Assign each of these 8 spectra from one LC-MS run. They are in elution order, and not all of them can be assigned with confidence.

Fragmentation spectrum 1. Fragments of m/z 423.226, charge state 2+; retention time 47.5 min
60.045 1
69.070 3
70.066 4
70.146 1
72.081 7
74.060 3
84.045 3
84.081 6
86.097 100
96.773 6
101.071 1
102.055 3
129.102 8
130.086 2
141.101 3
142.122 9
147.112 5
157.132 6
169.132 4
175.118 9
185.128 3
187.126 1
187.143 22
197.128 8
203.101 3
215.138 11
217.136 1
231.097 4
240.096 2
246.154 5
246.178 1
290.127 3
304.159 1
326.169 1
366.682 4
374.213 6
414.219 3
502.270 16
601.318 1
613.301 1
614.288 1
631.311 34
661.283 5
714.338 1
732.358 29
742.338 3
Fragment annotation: 175.118 y1 +R, 246.154 y2 +A, 374.213 y3 +Q, 502.270 y4 +Q, 631.311 y5 +E, 732.358 y6 +T, 366.682 y6(2+), 215.138 b2 +IT, 613.301 y5-18, 614.288 y5-17, 197.128 b2-18, 326.169 b3-18, 187.143 a2, 414.219 parent-18(2+), 203.101 int(TE-28), 231.097 int(TE), 74.060 imm T, 84.045 imm E-18, 86.097 imm L/I, 101.071 imm Q, 102.055 imm E
First choice: ITEQQAR 0.98
Explained intensity: 75%; Backbone bonds with an ion: 6 of 6; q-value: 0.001

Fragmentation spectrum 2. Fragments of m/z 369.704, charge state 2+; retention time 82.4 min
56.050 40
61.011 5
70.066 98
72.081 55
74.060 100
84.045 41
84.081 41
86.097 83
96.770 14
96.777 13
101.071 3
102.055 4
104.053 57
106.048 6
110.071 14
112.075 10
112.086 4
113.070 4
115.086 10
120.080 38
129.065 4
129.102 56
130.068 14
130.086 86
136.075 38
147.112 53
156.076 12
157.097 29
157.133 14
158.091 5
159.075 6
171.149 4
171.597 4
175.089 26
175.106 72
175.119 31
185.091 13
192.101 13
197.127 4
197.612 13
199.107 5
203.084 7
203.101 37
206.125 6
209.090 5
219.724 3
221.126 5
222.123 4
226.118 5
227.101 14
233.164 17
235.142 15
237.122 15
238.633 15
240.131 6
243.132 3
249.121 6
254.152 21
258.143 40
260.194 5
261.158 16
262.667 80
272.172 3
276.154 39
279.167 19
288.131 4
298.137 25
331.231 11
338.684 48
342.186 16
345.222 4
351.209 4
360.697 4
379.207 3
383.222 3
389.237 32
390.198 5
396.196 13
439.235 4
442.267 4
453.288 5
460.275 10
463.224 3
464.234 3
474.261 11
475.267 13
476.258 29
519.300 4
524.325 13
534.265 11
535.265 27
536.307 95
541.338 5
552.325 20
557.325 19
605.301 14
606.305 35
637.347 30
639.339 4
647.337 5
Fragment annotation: no ion series assigned
First choice: none found

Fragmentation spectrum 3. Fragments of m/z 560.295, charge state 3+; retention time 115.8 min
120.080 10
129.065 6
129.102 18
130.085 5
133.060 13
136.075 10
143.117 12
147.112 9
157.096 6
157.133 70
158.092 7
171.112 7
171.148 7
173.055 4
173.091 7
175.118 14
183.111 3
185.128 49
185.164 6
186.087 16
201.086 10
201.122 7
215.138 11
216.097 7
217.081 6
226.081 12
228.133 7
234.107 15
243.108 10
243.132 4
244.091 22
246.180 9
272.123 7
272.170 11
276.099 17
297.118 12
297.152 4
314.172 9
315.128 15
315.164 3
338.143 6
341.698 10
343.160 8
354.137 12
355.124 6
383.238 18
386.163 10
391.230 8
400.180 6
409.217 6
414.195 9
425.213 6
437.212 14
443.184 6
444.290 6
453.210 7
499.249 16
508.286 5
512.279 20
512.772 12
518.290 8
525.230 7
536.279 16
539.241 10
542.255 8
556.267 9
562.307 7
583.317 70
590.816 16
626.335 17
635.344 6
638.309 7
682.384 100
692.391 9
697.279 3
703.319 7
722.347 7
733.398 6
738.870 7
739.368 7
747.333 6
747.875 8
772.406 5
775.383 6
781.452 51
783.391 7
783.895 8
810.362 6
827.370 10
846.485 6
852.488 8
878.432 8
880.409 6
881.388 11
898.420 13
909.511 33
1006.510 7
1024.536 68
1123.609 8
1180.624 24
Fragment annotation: no ion series assigned
First choice: no confident match

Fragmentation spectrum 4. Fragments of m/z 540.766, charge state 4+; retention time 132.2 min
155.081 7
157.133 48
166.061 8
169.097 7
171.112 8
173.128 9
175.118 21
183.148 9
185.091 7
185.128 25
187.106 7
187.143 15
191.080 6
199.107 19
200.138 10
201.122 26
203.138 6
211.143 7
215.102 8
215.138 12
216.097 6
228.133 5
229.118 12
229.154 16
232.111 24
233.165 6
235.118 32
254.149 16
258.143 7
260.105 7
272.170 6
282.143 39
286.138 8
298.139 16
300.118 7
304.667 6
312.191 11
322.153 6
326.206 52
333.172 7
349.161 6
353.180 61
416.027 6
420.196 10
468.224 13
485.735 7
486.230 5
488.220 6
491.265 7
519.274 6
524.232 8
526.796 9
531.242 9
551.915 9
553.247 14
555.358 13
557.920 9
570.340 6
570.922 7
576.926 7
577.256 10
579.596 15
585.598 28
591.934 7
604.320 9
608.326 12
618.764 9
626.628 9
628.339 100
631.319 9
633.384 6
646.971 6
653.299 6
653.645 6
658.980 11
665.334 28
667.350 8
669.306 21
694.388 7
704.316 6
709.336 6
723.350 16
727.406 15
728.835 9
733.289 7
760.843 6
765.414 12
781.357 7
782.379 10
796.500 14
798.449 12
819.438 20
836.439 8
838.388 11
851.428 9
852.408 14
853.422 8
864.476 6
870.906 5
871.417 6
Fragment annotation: no ion series assigned
First choice: unassigned

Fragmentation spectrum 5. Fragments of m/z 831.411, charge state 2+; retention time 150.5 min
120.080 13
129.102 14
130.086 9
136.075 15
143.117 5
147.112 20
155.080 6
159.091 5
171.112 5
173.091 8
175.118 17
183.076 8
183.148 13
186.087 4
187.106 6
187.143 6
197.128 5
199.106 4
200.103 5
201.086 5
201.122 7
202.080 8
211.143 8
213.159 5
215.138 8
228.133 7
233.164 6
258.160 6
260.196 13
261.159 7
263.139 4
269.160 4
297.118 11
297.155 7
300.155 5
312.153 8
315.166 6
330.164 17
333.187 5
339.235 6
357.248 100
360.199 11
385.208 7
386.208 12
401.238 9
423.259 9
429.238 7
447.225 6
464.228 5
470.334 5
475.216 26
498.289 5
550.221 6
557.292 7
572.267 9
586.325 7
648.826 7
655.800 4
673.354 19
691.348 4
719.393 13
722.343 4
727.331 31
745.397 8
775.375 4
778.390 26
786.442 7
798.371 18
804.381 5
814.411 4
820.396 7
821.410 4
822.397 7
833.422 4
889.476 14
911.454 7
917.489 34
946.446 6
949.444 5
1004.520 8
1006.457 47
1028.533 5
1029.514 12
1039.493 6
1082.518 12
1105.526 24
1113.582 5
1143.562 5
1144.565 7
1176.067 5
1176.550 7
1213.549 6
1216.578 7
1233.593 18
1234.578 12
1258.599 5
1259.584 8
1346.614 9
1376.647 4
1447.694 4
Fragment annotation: no ion series assigned
First choice: no confident match

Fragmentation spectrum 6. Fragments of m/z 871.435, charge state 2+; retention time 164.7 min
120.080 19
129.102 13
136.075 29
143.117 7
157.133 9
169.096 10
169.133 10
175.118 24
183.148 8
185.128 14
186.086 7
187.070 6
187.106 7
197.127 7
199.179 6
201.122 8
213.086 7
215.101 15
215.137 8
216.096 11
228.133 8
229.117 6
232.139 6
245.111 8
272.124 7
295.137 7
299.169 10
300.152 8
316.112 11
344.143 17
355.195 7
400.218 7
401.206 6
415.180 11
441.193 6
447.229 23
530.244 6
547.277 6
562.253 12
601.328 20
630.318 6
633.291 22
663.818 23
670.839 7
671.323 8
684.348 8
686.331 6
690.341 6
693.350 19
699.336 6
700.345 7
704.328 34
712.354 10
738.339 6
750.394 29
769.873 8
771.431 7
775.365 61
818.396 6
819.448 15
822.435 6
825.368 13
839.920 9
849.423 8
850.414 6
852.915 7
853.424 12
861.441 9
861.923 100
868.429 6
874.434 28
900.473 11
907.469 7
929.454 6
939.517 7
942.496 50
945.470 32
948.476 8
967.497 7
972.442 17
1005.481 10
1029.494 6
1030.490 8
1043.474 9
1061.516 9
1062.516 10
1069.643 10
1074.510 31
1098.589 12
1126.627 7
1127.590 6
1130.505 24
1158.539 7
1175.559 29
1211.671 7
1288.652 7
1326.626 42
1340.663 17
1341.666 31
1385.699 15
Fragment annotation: no ion series assigned
First choice: unidentified

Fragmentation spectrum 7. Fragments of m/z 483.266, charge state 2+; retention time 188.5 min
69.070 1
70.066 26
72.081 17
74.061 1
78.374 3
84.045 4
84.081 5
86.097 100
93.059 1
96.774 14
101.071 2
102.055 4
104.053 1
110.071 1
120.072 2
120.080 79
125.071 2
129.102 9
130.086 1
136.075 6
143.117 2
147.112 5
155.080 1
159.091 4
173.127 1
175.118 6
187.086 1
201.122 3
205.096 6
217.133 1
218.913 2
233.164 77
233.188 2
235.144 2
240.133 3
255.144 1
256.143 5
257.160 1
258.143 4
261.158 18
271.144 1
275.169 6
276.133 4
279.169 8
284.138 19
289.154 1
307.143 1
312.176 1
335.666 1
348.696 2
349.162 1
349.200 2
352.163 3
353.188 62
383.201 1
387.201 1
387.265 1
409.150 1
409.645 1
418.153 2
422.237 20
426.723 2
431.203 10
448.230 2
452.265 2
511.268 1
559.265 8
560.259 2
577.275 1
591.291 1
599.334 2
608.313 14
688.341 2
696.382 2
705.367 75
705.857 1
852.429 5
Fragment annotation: 147.112 y1 +K, 275.169 y2 +Q, 422.237 y3 +F, 608.313 y4 +W, 705.367 y5 +P, 353.188 y5(2+), 852.429 y6 +F, 426.723 y6(2+), 261.158 b2 +IF, 129.102 y1-18, 130.086 y1-17, 257.160 y2-18, 258.143 y2-17, 591.291 y4-17, 688.341 y5-17, 233.164 a2, 256.143 int(PW-28), 276.133 int(FQ), 284.138 int(PW), 431.203 int(FPW), 559.265 int(PWFQ), 70.066 imm P, 84.045 imm Q-17, 84.081 imm K-17, 86.097 imm L/I, 101.071 imm Q, 120.080 imm F, 159.091 imm W
First choice: IFPWFQK 0.95
Explained intensity: 81%; Backbone bonds with an ion: 6 of 6; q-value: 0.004

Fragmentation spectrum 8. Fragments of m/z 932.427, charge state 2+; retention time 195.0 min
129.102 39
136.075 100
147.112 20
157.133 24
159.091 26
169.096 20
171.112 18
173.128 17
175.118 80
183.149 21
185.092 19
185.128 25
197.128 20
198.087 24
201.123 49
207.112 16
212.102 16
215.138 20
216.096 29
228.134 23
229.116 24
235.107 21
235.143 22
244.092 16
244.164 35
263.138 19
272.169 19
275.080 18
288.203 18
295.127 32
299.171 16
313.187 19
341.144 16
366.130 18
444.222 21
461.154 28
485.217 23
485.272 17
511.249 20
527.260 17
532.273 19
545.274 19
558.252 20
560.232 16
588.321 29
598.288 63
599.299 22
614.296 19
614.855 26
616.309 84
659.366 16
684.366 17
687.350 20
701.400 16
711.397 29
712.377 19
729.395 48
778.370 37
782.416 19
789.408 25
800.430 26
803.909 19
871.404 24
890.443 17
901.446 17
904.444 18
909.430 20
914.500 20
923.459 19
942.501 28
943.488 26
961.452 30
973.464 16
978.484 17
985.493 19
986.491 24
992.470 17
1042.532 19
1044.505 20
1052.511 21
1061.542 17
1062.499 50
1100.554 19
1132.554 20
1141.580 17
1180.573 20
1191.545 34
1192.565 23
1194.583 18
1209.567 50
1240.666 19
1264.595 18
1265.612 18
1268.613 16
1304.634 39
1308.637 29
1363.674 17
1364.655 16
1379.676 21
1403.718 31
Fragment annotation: no ion series assigned
First choice: unknown

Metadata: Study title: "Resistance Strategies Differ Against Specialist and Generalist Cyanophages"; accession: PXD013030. Sample conditions: organism: Synechococcus; treatment: cyanophage infection. Enzyme used for proteolysis: trypsin. Spectra were recorded on Q Exactive using HCD fragmentation.